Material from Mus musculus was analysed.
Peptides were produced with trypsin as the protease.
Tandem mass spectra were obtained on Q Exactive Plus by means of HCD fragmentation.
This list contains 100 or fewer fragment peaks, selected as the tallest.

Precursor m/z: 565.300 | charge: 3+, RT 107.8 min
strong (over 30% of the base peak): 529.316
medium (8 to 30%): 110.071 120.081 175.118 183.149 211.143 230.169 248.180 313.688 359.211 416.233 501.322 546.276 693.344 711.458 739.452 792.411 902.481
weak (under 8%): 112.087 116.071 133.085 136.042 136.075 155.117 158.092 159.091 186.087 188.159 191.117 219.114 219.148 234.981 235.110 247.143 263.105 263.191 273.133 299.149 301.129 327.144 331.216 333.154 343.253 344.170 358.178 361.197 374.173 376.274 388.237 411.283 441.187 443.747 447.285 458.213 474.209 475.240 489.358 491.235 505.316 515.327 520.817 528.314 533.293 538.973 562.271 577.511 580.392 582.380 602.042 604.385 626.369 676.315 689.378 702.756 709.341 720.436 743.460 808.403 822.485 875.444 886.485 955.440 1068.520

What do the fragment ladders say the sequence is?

A precursor at m/z 565.300 with charge 3+ means a neutral mass of 1692.878 Da.

y ions: C-terminus first, starting mass water plus a proton (19.018):
y1 175.118: +156.100 = R
y2 361.197: +186.079 = W
y3 475.240: +114.043 = N
y4 546.276: +71.036 = A
y5 693.344: +147.068 = F
y6 792.411: +99.067 = V
y7 955.440: +163.029 = M(+31.99)
y8 1068.520: +113.080 = L/I
End of the y ladder to MH+: 625.37 = residues left unassigned

b ladder, starting at 1.007 for a proton, read from the N-terminus:
b1 359.211: +358.204 = E with the terminal +229.16
b2 416.233: +57.022 = G
b3 529.316: +113.083 = L/I
b4 626.369: +97.053 = P
b5 739.452: +113.083 = L/I
b6 902.481: +163.029 = M(+31.99)

It matches (+229.16)-EGLPLM(+31.99)VFANWR, which is 1692.886 Da by calculation. Telling L from I takes more than these masses.

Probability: 0.90
Peaks accounted for: 529.316: b3; 739.452: b5; 501.322: a3; 416.233: b2; 120.081: imm. F; 693.344: y5; 230.169: whole tag; 175.118: y1; 546.276: y4; 792.411: y6; 183.149: internal LP-28; 711.458: a5; 211.143: internal LP; 359.211: b1; 902.481: b6; 955.440: y7; 159.091: imm. W; 235.110: internal M(+31.99)V-28; 344.170: y2-17; 374.173: internal PLM(+31.99); 158.092: y1-17; 626.369: b4; 475.240: y3; 458.213: y3-17; 219.148: internal VF-28; 361.197: y2; 273.133: internal NW-28; 263.105: internal M(+31.99)V; 333.154: internal FAN; 247.143: internal VF; 331.216: a1; 1068.520: y8; 676.315: y5-17; 388.237: a2; 112.087: imm. R-17; 301.129: internal NW; 186.087: internal AN